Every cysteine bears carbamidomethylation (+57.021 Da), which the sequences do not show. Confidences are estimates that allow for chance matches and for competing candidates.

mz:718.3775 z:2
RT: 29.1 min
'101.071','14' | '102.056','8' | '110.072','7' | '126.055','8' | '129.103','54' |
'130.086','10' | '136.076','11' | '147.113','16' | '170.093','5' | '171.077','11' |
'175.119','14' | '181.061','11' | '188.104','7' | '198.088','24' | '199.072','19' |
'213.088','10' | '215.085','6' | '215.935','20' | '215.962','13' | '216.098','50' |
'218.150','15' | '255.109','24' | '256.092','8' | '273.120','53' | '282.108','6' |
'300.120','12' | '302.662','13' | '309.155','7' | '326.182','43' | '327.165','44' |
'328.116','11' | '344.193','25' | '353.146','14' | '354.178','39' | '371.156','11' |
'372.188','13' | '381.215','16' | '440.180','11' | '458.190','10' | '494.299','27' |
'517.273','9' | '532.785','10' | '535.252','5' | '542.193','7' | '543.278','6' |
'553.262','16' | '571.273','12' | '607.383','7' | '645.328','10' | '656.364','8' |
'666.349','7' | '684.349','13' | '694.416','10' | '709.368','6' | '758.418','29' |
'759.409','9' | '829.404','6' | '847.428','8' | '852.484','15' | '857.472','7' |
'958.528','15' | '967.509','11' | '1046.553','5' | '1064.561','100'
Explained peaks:
147.113,y1+
218.150,y2+
381.215,y3+
494.299,y4+
607.383,y5+
694.416,y6+
852.484,y8+
967.509,y9+
1064.561,y10+
532.785,y10++
216.098,b2+
273.120,b3+
372.188,b4+
129.103,y1-H2O+
130.086,y1-NH3+
1046.553,y10-H2O+
198.088,b2-H2O+
199.072,b2-NH3+
255.109,b3-H2O+
256.092,b3-NH3+
354.178,b4-H2O+
101.071,a1+
188.104,a2+
344.193,a4+
709.368,precursor-H2O++
213.088,int PD
282.108,int PDS-H2O
300.120,int PDS
371.156,int PDSA
458.190,int PDSAS
571.273,int PDSASI
136.076,Y immonium
Proposed sequence: QSGVPDSASILYAK [firm, 99%]
Theoretical neutral mass: 1434.7355 Da
Error: +3.5 ppm
Explained intensity: 62%
Protein match: Gamma-soluble NSF attachment protein (EmuJ_000924400, A0A068Y9T7)
Protein positions: 106-119
Order not shown by the fragments: Q1-S2, S7-A8
Looks chimeric with: ESEMTVIQLNDR/2 at m/z 717.85, with y1+ 175.119, y4+ 517.273, y5+ 645.328, y6+ 758.418, y8+ 958.528

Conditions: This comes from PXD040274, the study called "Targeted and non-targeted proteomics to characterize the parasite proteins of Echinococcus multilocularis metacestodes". Source organism: Echinococcus multilocularis. The sample: material: metacestode vesicle tissue; method: nanoLC C18, Q Exactive, data-dependent label-free. Protein digestion was performed with trypsin. Fragmentation | HCD.